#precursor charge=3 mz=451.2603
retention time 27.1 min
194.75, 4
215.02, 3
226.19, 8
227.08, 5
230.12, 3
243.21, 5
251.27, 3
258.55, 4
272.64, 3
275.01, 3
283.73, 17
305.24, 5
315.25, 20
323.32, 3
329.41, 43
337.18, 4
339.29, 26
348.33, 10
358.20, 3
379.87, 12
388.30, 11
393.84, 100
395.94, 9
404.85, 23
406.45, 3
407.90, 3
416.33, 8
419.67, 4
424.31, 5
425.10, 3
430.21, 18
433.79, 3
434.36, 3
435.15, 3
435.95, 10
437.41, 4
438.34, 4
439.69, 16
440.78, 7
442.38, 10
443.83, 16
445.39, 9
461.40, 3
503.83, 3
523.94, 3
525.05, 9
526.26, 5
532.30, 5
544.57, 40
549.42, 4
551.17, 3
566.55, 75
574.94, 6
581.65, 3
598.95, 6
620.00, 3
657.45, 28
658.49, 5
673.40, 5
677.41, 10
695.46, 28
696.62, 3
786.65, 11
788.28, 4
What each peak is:
mz,ion
566.55,y2
283.73,y2^2
695.46,y3
348.33,y3^2
404.85,y4^2
620.00,y8^2
251.27,b2
388.30,b3
445.39,b4
544.57,b5
657.45,b6
329.41,b6^2
786.65,b7
393.84,b7^2
395.94,y4-H2O^2
442.38,b8-H2O^2
658.49,b6 M+1
696.62,y3 M+1
Best hit: IHHGVIEDK[TMTpro], 99%
Modified residues: a TMTpro tag on K9 | Chemical formula: C54[13C]7H99N15[15N]2O17 | Mass error: +0.8 ppm | Explained intensity: 60% | Bonds covered: 7 of 8 | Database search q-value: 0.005 | Protein: Interphotoreceptor matrix proteoglycan 1 (Impg1, Q8R1W8) | Position in protein: 338-346 | Species: Mus musculus | Precursor neutral mass: 1350.759 Da

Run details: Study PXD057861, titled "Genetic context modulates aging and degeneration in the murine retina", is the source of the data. The sample originates from Mus musculus. The sample: material: retina; mixed conditions: nine mouse strains at 4, 12 and 18 months, both sexes, plus pooled carrier channel. Digestion protease: trypsin. Spectra were recorded on Orbitrap Eclipse using CID fragmentation. Expect fragment mass errors of up to 0.5 m/z.